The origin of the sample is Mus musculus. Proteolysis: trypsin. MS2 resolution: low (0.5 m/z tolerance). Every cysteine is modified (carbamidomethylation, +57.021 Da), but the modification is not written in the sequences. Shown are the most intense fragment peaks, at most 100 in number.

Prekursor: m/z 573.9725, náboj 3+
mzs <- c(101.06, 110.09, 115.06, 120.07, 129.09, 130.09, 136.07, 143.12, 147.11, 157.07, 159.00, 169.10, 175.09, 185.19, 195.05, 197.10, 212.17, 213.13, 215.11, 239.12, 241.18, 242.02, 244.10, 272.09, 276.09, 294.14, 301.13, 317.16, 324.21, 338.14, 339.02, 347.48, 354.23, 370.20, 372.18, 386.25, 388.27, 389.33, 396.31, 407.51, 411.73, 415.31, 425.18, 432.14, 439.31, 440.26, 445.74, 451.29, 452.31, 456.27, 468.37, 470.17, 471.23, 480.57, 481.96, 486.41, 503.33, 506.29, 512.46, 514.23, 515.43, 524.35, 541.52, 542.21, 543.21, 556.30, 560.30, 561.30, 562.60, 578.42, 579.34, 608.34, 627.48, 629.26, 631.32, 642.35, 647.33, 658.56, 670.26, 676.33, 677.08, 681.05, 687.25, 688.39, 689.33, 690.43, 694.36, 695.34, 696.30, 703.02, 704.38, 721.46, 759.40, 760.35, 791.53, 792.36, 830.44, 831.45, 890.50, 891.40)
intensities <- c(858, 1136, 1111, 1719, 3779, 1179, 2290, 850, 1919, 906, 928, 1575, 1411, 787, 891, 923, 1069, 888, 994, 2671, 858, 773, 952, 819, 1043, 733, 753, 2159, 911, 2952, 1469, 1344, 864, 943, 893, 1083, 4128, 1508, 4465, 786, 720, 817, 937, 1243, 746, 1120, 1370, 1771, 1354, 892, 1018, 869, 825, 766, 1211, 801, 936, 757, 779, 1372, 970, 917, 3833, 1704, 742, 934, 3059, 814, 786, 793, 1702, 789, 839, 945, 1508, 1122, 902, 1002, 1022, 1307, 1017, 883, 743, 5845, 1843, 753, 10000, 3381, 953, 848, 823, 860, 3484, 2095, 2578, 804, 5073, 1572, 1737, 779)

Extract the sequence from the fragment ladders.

Neutral precursor mass: 1718.896 Da, from m/z 573.9725 at charge 3+.

y series read C-terminus first; origin at water plus a proton (19.018):
y1 147.11: +128.09 = K/Q
y3 317.16: +170.05 = a gap that fits A + V, or G + L/I (order open)
y4 388.27: +71.11 = A
y5 503.33: +115.06 = D
y6 560.30: +56.97 = G
y7 631.32: +71.02 = A
y8 688.39: +57.07 = G
y9 759.40: +71.01 = A
y10 830.44: +71.04 = A
Subtract the last y ion from the whole peptide (MH+): 889.46 = an unassigned stretch

Here is the b series, read from the N-terminus and starting from a proton (1.007):
b2 239.12: +238.11 = a gap that fits H + T (order open)
b3 338.14: +99.02 = V
b4 451.29: +113.15 = L/I
b5 579.34: +128.05 = K/Q
b6 694.36: +115.02 = D
b8 890.50: +196.14 = a gap that fits P + V (order open)

Reading, N- to C-terminus: {238.11}VL(K/Q)D{196.14}AAGAGDA{170.05}(K/Q) (unresolved stretches are given as masses). Mass does not tell L from I, so L stands for either.

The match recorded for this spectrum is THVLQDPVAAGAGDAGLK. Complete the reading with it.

238.11: TH, 238.107 by calculation
196.14: PV, 196.121 by calculation
170.05: GL, 170.106 by calculation
Total: 1718.895 Da calculated, 1718.896 Da from the precursor.

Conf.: very strong, 99%
Annotated peaks: immonium H at 110.09, b2(2+) at 120.07, y1-18 at 129.09, y1 at 147.11, b2 at 239.12, y3 at 317.16, b3 at 338.14, y4 at 388.27, y4+i at 389.33, b7(2+) at 396.31, b8(2+) at 445.74, b4 at 451.29, y5 at 503.33, y6 at 560.30, b5 at 579.34, y7 at 631.32, b6-18 at 676.33, y8 at 688.39, y8+i at 689.33, b6 at 694.36, b6+i at 695.34, y9 at 759.40, y9+i at 760.35, y10 at 830.44, y10+i at 831.45, b8 at 890.50, b8+i at 891.40